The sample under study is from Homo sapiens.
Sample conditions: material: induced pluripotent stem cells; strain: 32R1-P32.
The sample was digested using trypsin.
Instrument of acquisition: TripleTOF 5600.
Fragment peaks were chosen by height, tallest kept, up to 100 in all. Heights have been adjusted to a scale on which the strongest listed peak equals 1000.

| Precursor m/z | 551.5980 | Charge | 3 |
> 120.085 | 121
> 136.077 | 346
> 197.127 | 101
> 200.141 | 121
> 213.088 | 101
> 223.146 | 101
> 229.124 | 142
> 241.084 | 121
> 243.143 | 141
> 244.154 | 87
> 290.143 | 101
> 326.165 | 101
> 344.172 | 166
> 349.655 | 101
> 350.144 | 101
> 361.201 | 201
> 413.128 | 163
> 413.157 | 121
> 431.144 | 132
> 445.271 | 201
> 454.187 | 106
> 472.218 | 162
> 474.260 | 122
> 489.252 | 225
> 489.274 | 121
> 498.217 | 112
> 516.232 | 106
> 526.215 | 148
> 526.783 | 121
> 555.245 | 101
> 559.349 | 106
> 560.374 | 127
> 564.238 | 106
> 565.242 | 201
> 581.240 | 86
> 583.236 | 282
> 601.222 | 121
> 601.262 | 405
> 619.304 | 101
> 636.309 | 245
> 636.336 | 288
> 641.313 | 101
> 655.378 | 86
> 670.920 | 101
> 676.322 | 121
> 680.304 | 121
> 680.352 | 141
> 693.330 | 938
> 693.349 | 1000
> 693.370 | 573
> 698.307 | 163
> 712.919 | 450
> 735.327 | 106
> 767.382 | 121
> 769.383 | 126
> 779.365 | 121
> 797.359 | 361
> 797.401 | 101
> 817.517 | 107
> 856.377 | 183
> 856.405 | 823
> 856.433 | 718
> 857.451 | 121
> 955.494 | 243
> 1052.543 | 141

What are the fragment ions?
361.201 (y2 +WR); 489.252 (y3 +Q); 636.336 (y4 +F); 693.349 (y5 +G); 856.405 (y6 +Y); 955.494 (y7 +V); 1052.543 (y8 +P); 526.783 (y8++); 431.144 (b4); 601.262 (b6 +LG); 698.307 (b7 +P); 797.359 (b8 +V); 344.172 (y2-NH3); 619.304 (y4-NH3); 676.322 (y5-NH3); 241.084 (b2-H2O); 413.128 (b4-H2O); 526.215 (b5-H2O); 583.236 (b6-H2O); 680.304 (b7-H2O); 779.365 (b8-H2O); 769.383 (a8); 136.077 (imm Y)

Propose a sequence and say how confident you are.
* EEGDLGPVYGFQWR (99%)